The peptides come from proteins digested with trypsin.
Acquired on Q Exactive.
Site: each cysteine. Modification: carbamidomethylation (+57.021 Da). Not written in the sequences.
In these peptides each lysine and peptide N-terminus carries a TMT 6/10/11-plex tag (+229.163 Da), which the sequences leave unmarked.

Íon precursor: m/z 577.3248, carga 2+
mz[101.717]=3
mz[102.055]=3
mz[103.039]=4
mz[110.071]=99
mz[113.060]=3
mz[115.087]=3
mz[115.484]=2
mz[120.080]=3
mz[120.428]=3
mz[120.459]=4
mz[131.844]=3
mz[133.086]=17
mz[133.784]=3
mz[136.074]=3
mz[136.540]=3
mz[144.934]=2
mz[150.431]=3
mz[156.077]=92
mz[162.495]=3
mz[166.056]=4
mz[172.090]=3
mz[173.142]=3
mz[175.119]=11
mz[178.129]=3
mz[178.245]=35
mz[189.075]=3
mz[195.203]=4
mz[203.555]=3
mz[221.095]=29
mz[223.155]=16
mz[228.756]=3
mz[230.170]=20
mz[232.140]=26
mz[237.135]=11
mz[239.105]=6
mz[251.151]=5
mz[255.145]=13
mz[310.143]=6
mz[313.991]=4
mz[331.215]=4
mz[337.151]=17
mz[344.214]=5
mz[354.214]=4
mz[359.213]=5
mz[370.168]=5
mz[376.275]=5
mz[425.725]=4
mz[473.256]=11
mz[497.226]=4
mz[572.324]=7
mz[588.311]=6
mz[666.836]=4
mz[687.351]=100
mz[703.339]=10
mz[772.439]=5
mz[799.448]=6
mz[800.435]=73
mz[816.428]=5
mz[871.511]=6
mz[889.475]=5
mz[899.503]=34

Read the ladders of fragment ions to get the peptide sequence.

Precursor neutral mass is 1152.635 Da (m/z 577.3248, charge state 2+).

Series: y; read from: C-terminus; start: water plus a proton (19.018):
y1 156.077: +137.059 = H
y2 255.145: +99.068 = V
y3 354.214: +99.069 = V
Subtracting the last y ion from MH+: 799.43 = an open gap

Beginning at a proton (1.007), read the b ions from the N-terminus:
b1 344.214: +343.207 = N with the terminal +229.16
b2 473.256: +129.042 = E
b3 572.324: +99.068 = V
b4 687.351: +115.027 = D
b5 800.435: +113.084 = L/I
b6 899.503: +99.068 = V
MH+ less water exceeds the last b ion by 236.13, corresponding to a mass that would fit H + V

The sequence assigned to this spectrum is NEVDLVVH, and its computed mass is 1152.634 Da. The steps do not tell L from I, so the letters chosen there are not shown by the ladders.

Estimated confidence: confident
Identified fragments: [(687.351, "b4"), (110.071, "Imm-H"), (156.077, "y1"), (800.435, "b5"), (899.503, "b6"), (230.170, "cleaved tag"), (255.145, "y2"), (473.256, "b2"), (237.135, "y2-18"), (572.324, "b3"), (871.511, "a6"), (344.214, "b1"), (772.439, "a5"), (354.214, "y3"), (102.055, "Imm-E")]